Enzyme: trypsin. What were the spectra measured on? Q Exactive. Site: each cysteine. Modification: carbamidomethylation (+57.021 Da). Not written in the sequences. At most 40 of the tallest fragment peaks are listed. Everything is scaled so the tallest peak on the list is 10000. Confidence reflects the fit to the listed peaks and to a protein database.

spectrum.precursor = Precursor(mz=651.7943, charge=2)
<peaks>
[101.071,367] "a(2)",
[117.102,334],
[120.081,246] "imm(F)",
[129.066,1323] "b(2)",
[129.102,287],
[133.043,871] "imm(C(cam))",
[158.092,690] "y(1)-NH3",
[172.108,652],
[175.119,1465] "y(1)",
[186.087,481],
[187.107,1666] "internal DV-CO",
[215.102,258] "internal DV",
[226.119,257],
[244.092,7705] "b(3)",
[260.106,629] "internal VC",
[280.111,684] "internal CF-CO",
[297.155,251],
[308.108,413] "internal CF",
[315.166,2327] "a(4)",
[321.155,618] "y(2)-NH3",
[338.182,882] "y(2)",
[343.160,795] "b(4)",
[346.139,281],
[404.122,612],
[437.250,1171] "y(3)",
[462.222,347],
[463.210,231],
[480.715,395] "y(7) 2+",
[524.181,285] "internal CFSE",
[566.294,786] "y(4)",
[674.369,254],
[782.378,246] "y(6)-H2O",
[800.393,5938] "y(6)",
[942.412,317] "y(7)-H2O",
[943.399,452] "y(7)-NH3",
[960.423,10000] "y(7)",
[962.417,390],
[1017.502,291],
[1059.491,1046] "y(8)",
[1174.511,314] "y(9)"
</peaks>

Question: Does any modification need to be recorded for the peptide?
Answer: No reportable modification.

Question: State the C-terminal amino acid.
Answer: Arginine, i.e. R.

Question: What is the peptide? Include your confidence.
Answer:
1. AGDVCFSEVYR [99%]

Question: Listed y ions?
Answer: y1, y2, y3, y4, y6, y7, y8 and y9.

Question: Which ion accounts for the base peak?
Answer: m/z 960.423 corresponds to y(7), i.e. the last 7 residues (CFSEVYR), charge 1+.

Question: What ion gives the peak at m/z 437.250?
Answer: Ion y(3) is the peak at m/z 437.250: the last 3 residues (VYR), charge 1+.